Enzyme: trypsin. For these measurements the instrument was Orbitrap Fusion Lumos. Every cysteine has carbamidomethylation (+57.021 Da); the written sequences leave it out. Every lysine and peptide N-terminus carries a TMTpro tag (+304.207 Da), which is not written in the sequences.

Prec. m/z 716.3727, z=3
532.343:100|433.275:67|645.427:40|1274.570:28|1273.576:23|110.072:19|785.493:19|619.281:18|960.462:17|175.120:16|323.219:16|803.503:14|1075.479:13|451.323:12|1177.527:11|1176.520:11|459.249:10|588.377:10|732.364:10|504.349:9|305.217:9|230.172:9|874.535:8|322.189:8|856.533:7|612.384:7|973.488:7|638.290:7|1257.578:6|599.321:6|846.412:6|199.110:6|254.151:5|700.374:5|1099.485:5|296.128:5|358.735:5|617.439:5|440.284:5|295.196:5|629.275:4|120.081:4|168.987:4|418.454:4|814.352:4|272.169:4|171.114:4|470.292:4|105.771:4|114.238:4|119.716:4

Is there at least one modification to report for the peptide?
Modifications to report: none.

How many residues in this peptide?
It contains 16 residues.

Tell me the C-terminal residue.
R (arginine).

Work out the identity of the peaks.
imm H	110.072
imm F	120.081
internal PT-CO	171.114
y1+	175.120
internal PT	199.110
tag ion	305.217
y2+	322.189
b1+	433.275
y3+	459.249
a2+	504.349
b2+	532.343
a3+	617.439
y4+	619.281
b3+	645.427
y5+	732.364
b5-H2O+	785.493
b5+	803.503
y6+	846.412
b6-H2O+	856.533
b6+	874.535
y7+	960.462
y8+	1075.479
y9+	1176.520
y9+ isotope	1177.527
y10+	1273.576
y10+ isotope	1274.570

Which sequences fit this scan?
QVLASAPTDNNLCHFR
ID confidence: 0.99
Could also be: n/a

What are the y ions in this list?
y1, y2, y3, y4, y5, y6, y7, y8, y9 and y10.

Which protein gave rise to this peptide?
Pyrroline-5-carboxylate reductase 3 (Pycr3, Q9DCC4), residues 37 to 52.

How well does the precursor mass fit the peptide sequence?
That is an error of +2.3 ppm, since the calculated m/z is 716.3711.

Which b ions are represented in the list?
b1, b2, b3, b5 and b6.